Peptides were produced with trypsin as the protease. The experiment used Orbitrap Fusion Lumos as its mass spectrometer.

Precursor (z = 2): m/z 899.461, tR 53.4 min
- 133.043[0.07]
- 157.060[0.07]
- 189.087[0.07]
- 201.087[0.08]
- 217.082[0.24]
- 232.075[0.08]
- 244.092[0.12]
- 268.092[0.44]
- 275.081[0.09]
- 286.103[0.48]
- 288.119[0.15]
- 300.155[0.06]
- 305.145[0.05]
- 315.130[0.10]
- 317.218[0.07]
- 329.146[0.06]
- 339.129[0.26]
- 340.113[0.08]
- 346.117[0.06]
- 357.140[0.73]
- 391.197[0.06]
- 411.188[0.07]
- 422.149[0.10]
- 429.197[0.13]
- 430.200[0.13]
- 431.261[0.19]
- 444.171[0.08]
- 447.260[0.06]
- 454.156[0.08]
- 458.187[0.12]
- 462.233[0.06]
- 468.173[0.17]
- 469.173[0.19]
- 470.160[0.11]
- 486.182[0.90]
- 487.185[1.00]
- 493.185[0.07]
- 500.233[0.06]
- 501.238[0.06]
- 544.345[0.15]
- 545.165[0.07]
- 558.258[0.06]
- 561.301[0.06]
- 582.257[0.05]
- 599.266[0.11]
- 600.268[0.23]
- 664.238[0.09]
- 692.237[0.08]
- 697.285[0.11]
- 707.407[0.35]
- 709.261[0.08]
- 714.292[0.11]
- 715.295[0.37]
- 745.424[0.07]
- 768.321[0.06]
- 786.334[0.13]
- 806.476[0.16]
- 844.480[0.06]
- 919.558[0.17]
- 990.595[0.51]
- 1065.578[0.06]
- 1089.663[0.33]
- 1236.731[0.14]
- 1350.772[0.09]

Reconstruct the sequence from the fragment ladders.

Precursor m/z = 899.461, charge = 2+, neutral mass = 1796.907 Da.

y series (read from the C-terminus; start 19.018, water plus a proton):
y? 317.218: +298.200 = a gap, not read here
y? 431.261: +114.043 = N
y? 544.345: +113.084 = L/I
y? 707.407: +163.062 = Y
y? 806.476: +99.069 = V
y? 919.558: +113.082 = L/I
y? 990.595: +71.037 = A
y? 1089.663: +99.068 = V
y? 1236.731: +147.068 = F
y? 1350.772: +114.041 = N
Subtracting the last y ion from MH+: 447.14 = a gap, not read here

b ladder, starting at 1.007 for a proton, read from the N-terminus:
b2 217.082: +216.075 = possibly D + T, or E + S
b3 288.119: +71.037 = A
b? 709.261: +421.142 = a gap, not read here

b 288.119 plus y 1350.772 differs from the neutral mass plus two protons by 160.03 = C(+57.02)

Combined: {216.075}AC(cam)NFVALVYLN{298.200}. These steps give only the mass of each gap. Mass does not tell L from I, so L stands for either.

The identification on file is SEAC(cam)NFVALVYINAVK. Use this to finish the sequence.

The gap of 216.075 is SE, calculated 216.075.
The gap of 298.200 is AVK, calculated 298.200.
Peptide mass: 1796.913 Da (calculated).

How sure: almost certain
Annotation: imm C(cam) at 133.043; a2 at 189.087; b2 at 217.082; b3 at 288.119; y3 at 317.218; AC(cam)N internal at 346.117; YIN internal at 391.197; C(cam)NF internal at 422.149; y4 at 431.261; ALVY internal at 447.260; YINA internal at 462.233; AC(cam)NF internal at 493.185; y5 at 544.345; b5-NH3 at 545.165; b6-NH3 at 692.237; y6 at 707.407; b6 at 709.261; y7 at 806.476; y8 at 919.558; y9 at 990.595; y10 at 1089.663; y11 at 1236.731; y12 at 1350.772